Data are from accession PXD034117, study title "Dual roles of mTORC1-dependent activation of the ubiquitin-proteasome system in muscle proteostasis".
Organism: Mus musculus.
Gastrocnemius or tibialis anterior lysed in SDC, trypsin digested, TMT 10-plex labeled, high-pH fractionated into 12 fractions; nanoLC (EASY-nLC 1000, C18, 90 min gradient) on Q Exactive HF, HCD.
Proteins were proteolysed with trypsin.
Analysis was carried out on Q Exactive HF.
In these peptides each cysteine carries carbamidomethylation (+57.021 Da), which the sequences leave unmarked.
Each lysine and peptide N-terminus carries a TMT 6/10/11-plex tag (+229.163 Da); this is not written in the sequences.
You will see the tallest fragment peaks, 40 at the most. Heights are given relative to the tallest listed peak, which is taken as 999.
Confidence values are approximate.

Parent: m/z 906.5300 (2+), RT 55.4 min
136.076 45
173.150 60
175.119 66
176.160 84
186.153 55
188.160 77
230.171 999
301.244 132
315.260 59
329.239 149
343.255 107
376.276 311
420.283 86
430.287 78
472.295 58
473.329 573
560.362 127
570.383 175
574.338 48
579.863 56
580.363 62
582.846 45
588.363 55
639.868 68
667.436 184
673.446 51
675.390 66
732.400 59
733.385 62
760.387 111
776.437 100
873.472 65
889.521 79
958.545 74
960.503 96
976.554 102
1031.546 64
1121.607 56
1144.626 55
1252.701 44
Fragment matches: 136.076 [immonium Y], 230.171 [whole tag], 301.244 [a1], 329.239 [b1], 376.276 [y1], 430.287 [b2], 473.329 [y2], 560.362 [y3], 574.338 [b4], 639.868 [y10-NH3++], 673.446 [y4], 675.390 [b5], 776.437 [b6], 889.521 [b7], 958.545 [b8-H2O], 976.554 [b8], 1121.607 [b9-H2O], 1252.701 [b10]
Assignment: VTSGTTLSYLSPK
Est. probability: 0.99
Runners-up: none
PTMs: only the fixed ones | Elemental formula: C76[13C]8H140N16[15N]2O25 | Calculated monoisotopic mass: 1811.0446 Da | Error: +0.5 ppm | Matched intensity: 64% | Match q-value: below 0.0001 | Protein: Double-stranded RNA-binding protein Staufen homolog 2 (Stau2, Q8CJ67) | Position in protein: 430-442 | Observed mass: 1811.045 Da